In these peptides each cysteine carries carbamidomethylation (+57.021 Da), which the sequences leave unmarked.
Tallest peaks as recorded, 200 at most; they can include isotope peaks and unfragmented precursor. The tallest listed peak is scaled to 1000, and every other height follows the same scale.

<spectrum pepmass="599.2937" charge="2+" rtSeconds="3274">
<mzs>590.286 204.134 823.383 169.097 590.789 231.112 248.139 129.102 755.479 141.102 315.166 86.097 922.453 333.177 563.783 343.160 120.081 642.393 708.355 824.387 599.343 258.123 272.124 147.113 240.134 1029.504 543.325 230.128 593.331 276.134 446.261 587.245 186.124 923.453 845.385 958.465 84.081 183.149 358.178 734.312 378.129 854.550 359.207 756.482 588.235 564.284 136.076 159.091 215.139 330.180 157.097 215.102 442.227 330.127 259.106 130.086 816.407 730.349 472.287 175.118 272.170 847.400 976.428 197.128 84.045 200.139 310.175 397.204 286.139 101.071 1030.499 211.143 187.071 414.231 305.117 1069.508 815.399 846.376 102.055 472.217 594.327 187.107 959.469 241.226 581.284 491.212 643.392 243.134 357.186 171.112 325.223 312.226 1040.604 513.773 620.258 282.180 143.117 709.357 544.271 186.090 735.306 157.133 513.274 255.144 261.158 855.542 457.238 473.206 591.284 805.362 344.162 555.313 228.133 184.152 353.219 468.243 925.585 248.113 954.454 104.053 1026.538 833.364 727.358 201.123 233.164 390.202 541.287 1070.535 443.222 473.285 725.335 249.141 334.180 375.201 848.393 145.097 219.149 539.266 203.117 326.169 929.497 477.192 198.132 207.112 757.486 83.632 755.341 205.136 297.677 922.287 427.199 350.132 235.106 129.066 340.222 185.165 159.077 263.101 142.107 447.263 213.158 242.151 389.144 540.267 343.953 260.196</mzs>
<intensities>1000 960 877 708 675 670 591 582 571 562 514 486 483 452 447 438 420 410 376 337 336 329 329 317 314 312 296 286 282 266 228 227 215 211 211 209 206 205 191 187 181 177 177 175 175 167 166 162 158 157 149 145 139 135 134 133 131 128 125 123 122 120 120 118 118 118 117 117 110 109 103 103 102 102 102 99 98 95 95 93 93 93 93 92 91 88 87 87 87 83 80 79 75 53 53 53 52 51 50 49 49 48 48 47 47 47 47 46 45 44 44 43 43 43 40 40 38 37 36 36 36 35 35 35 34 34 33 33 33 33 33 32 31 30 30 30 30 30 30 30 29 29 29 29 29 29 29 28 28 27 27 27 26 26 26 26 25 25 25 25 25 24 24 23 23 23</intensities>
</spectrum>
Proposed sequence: QFVDDFLEGK (confidence 0.99)
Formula: C55H80N12O18 | Share of listed intensity explained: 50% | Bonds covered: 8 of 9 | From protein: Protein disulfide-isomerase (PSYICH_LOCUS9341, A0A9P0GF67) | Protein positions: 342-351 | Neutral mass: 1196.573 Da | Order not shown by the fragments: Q1-F2
Assigned peaks:
immonium E-H2O	84.05
immonium K-NH3	84.08
immonium L/I	86.10
a1	101.07
immonium E	102.06
immonium F	120.08
y1-H2O	129.10
y1-NH3	130.09
y1	147.11
int. EG-CO	159.08
y2-H2O	186.12
int. EG	187.07
y2-NH3	187.11
y2	204.13
y2 iso1	205.14
int. VD	215.10
int. LE-CO	215.14
int. FL-CO	233.16
int. DF-CO	235.11
int. LE	243.13
a2	248.14
a2 iso1	249.14
b2-H2O	258.12
b2-NH3	259.11
int. FL	261.16
int. DF	263.10
b2	276.13
y3-H2O	315.17
int. VDD	330.13
y3	333.18
y3 iso1	334.18
b3-NH3	358.18
b3	375.20
int. DDF	378.13
int. FLE	390.20
y4	446.26
y4 iso1	447.26
b4-H2O	472.22
b4-NH3	473.21
int. DDFL	491.21
b5-H2O	587.25
b5-NH3	588.24
prec-H2O 2+	590.29
prec-H2O 2+ iso1	590.79
y5	593.33
y6	708.36
y6 iso1	709.36
b6-H2O	734.31
y7	823.38
y7 iso1	824.39
b7-H2O	847.40
y8	922.45
y8 iso1	923.45

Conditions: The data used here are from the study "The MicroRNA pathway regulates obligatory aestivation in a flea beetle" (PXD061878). Taxon: Psylliodes chrysocephalus. Experimental condition: material: whole body, adult females (pool of 4). Proteins were cut into peptides with trypsin. MS2 spectra: HCD, acquired on Q Exactive.